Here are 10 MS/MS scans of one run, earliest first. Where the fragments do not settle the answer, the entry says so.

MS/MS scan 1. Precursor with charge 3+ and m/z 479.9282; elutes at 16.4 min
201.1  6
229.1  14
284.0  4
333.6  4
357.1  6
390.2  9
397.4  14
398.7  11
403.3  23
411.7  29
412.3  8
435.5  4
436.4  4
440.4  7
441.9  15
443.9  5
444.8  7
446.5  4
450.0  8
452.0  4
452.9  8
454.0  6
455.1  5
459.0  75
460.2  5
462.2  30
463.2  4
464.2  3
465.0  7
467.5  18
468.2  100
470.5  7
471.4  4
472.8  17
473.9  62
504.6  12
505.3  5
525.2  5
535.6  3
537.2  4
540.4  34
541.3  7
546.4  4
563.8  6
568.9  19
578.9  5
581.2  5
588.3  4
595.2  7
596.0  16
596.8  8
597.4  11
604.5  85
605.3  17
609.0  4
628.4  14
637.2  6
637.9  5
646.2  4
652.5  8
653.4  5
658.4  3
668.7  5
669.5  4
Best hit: ED[+57.0215]SVKPGAHLTVK (very low); or [+57.0215]-EDSVKPGAHLTVK (very low); or E[+57.0215]DSVKPGAHLTVK (very low)
The fragments leave the site open.
Fragment matches for the leading candidate: {"y2-17": 229.1, "y8^2+": 411.7, "parent-18^3+": 473.9, "y11^2+": 568.9, "y5": 597.4}

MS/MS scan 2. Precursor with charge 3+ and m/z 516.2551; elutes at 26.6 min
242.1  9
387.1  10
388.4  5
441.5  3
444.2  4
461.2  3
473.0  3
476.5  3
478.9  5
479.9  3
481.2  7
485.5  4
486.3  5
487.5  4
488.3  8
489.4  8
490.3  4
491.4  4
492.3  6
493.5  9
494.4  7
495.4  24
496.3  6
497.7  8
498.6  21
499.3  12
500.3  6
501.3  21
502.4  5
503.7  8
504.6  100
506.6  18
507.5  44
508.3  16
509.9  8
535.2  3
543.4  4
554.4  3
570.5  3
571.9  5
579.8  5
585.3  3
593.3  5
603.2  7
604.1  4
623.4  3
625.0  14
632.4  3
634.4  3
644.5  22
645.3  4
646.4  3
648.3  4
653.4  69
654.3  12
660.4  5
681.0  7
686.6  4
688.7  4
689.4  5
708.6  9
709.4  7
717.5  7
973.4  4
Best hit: no confident match

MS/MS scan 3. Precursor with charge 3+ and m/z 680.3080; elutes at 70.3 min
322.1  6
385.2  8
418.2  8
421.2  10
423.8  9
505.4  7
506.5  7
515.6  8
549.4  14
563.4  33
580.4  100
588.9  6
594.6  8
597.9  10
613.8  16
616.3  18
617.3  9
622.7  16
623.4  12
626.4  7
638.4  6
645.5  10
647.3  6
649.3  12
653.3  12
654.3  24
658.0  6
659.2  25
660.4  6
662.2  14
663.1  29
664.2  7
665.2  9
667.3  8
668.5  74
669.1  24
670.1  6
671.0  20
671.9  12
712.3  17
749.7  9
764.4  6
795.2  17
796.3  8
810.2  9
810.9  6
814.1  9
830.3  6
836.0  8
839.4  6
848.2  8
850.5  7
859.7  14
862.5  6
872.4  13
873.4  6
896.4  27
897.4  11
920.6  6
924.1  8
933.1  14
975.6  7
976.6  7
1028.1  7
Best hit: [+57.0215]-SHFEQWGTLTDC[+57.0215]VVM[+15.9949]R (low); or SH[+57.0215]FEQWGTLTDC[+57.0215]VVM[+15.9949]R (very low)
The fragments leave the site open.
Fragment matches for the leading candidate: {"y2": 322.1, "y3": 421.2, "y8^2+": 505.4, "b8^2+": 515.6, "b9-18^2+": 563.4, "b10-18^2+": 613.8, "b10^2+": 622.7, "y5-18": 662.2, "y6": 795.2, "y6 isotope": 796.3, "b13^2+": 810.2, "b14^2+": 859.7, "b6": 872.4, "b6 isotope": 873.4, "y7": 896.4, "y7 isotope": 897.4, "b15^2+": 933.1}

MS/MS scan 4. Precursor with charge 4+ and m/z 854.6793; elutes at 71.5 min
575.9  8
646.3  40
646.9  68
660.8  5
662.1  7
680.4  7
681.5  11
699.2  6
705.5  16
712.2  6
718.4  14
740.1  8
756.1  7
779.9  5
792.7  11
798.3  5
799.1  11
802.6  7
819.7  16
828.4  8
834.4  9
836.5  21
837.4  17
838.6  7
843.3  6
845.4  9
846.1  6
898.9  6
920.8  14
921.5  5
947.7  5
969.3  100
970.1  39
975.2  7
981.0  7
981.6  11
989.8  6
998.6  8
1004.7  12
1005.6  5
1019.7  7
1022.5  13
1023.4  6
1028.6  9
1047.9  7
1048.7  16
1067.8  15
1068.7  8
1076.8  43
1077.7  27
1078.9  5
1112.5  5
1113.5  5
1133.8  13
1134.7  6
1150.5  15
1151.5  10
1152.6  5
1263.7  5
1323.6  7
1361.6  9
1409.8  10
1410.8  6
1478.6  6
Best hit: FGQAATM[+15.9949]EGIGAIGGTPPAFN[+0.9840]RPAPGAEFAPNKR (low); or FGQAATM[+15.9949]EGIGAIGGTPPAFNRPAPGAEFAPNKR at M+1 (very low); or FGQAATM[+15.9949]EGIGAIGGTPPAFNRPAPGAEFAPN[+0.9840]KR (very low)
Fragment matches for the leading candidate: {"y18^3+": 646.9, "b16^2+": 740.1, "y24^3+": 799.1, "b8-18": 834.4, "y17^2+": 920.8, "y18^2+": 969.3, "b10": 1022.5, "b10 isotope": 1023.4, "y31^3+": 1028.6, "y20^2+": 1048.7, "y21^2+": 1076.8, "y22^2+": 1133.8, "b12": 1150.5, "b12 isotope": 1151.5, "b13": 1263.7, "b16": 1478.6}

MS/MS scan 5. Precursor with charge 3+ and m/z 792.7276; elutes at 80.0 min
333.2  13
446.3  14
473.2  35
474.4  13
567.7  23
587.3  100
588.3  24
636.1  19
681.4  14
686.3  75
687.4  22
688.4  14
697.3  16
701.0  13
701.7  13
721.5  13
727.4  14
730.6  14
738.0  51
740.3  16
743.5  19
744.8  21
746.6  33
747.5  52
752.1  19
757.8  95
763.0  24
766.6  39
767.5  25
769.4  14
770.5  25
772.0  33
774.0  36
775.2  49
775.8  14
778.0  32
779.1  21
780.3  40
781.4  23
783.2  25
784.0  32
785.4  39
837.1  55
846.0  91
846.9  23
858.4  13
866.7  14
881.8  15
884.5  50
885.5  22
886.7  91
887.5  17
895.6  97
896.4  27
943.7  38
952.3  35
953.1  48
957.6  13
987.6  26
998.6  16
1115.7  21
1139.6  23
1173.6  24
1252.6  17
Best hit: [+57.0215]-GHFEAFGTLTDC[+57.0215]VVVVNPQTK (low); or GH[+57.0215]FEAFGTLTDC[+57.0215]VVVVNPQTK (very low); or GHFE[+57.0215]AFGTLTDC[+57.0215]VVVVNPQTK (very low); or GHFEAFGTLTD[+57.0215]C[+57.0215]VVVVNPQTK (very low)
The fragments leave the site open.
Fragment matches for the leading candidate: {"y4": 473.2, "y4 isotope": 474.4, "y5": 587.3, "y5 isotope": 588.3, "y6": 686.3, "y6 isotope": 687.4, "b12^2+": 697.3, "b13^2+": 746.6, "y7": 785.4, "b15^2+": 846.0, "y8": 884.5, "y8 isotope": 885.5, "b16^2+": 895.6, "b17^2+": 952.3, "b20^2+": 1115.7}

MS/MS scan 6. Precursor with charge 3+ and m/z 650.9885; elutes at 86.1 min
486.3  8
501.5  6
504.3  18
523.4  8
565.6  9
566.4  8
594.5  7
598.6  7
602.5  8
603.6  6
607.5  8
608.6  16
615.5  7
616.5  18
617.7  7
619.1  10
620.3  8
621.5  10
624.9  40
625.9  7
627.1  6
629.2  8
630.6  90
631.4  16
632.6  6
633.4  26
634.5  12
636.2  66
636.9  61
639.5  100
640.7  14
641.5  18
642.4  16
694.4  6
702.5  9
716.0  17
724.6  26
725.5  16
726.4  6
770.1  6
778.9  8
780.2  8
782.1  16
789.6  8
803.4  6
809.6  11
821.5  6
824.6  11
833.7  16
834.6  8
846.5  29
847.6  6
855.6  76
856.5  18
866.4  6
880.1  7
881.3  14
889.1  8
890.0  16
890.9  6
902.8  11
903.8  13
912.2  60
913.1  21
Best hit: no peptide assigned

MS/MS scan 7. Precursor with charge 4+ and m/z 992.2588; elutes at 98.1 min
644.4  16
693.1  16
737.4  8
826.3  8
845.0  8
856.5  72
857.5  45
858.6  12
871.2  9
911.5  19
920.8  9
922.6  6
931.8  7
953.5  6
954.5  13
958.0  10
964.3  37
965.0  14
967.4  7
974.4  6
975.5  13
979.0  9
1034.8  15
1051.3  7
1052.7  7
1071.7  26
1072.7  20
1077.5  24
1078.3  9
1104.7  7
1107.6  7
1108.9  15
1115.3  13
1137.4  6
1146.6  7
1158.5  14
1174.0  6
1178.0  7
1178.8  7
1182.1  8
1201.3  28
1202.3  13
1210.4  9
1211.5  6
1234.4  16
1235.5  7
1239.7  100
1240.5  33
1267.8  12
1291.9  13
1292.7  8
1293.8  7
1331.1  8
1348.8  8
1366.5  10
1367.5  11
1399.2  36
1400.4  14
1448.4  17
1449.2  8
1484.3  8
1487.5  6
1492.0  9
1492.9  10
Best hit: LHDEEIQELQAQIQEQH[+57.0215]VQIDVDVSKPDLTAALR (very low); or LHDEEIQELQAQIQE[+57.0215]QHVQIDVDVSKPDLTAALR (very low); or [+57.0215]-LHDEEIQELQAQIQEQHVQIDVDVSKPDLTAALR (very low); or LH[+57.0215]DEEIQELQAQIQEQHVQIDVDVSKPDLTAALR (very low)
The fragments leave the site open.
Fragment matches for the leading candidate: {"y6": 644.4, "y13^2+": 693.1, "b6": 737.4, "y22^3+": 845.0, "y8": 856.5, "y8 isotope": 857.5, "y16^2+": 871.2, "y24^3+ or y17-18^2+": 911.5, "y17^2+": 920.8, "y27^3+": 1034.8, "y10": 1071.7, "y10 isotope": 1072.7, "y28^3+": 1077.5, "b18-18^2+": 1104.7, "b9": 1107.6, "y29^3+": 1115.3, "y31^3+ or y21-18^2+": 1201.3, "y21^2+": 1210.4, "b20^2+": 1234.4, "y32^3+": 1239.7, "y12-18": 1267.8, "b21^2+": 1291.9, "y23^2+": 1331.1, "y24^2+": 1366.5, "b24^2+": 1448.4, "b25^2+": 1492.0}

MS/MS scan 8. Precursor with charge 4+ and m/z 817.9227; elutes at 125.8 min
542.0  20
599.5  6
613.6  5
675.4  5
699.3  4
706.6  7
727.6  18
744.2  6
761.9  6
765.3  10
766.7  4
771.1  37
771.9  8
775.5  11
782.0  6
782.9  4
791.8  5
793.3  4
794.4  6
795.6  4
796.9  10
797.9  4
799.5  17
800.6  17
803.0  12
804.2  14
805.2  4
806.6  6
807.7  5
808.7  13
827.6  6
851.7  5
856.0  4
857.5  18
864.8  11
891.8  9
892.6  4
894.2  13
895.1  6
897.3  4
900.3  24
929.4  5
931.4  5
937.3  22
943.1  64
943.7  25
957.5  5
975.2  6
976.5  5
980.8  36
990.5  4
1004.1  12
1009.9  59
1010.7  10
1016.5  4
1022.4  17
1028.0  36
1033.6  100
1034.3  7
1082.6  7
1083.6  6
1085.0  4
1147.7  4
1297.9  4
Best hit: GLASLEQLYLHFNQIETLDPESFQHLPK at M+1 (low); or GLASLEQLYLHFN[+0.9840]QIETLDPESFQHLPK (very low); or GLASLEQLYLHFNQ[+0.9840]IETLDPESFQHLPK (very low)
Fragment matches for the leading candidate: {"y9^2+": 542.0, "b7": 699.3, "y18^3+": 727.6, "y19^3+": 765.3, "y13^2+": 771.1, "y14^2+": 827.6, "y21^3+": 857.5, "b15^2+": 864.8, "y15^2+": 891.8, "y23^3+": 943.1, "b9-18": 957.5, "y24^3+": 980.8, "y25^3+": 1009.9, "y17^2+": 1022.4, "y26^3+": 1033.6, "y9": 1082.6}

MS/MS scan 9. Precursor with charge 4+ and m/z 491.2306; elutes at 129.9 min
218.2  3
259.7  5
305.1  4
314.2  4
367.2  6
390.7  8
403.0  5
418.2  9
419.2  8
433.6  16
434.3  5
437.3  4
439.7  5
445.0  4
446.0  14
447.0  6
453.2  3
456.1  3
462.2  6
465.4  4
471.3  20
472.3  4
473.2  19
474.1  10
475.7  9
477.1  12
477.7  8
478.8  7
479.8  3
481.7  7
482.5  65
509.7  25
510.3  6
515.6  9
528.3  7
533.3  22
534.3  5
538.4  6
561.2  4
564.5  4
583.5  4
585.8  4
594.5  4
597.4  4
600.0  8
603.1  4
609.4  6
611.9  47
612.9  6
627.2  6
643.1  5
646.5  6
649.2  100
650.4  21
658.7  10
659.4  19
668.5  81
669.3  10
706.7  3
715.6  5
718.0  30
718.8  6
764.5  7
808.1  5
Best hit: QAAPC[+57.0215]VLFFDELDSIAK + a calcium ion in place of two protons (+37.947 Da) (site open) (fairly high)
Fragment matches: {"y2": 218.2, "y4": 418.2, "b5": 528.3, "y5": 533.3, "y5 isotope": 534.3, "y10^2+": 611.9, "b6": 627.2, "y6": 646.5, "b11^2+": 658.7, "y11^2+": 668.5, "y12^2+": 718.0}

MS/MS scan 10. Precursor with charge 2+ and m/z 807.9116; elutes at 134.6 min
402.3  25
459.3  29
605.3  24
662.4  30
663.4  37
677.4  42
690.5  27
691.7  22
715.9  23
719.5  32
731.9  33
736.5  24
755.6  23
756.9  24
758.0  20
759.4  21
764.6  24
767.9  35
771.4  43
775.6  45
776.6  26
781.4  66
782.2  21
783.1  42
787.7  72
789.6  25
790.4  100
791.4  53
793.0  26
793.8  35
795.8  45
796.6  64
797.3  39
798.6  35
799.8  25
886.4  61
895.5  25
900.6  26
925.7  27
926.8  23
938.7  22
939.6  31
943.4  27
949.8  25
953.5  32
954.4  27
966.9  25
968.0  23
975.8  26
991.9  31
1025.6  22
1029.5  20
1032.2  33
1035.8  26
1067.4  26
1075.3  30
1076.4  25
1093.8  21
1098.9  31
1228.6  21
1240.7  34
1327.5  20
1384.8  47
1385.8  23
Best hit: unknown

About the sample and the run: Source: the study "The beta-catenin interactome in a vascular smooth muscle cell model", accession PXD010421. Biological source: Rattus norvegicus. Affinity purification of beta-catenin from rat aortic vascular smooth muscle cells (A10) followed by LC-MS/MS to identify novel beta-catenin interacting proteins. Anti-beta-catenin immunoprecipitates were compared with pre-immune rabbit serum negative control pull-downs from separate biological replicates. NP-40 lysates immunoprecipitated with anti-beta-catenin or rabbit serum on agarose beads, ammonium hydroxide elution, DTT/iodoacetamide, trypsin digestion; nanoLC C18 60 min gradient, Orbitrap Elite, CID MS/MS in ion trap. Recorded for this sample: strain: A10 (ATCC CRL-1476); material: aortic vascular smooth muscle cells; medium: high glucose DMEM with 10% fetal bovine serum; treatment: rabbit serum control pull-down; extract: immunoprecipitate eluate. Peptides were produced with trypsin as the protease. Acquired on LTQ Orbitrap Elite with CID. Fragments were measured at unit resolution, so match them within 0.5 m/z.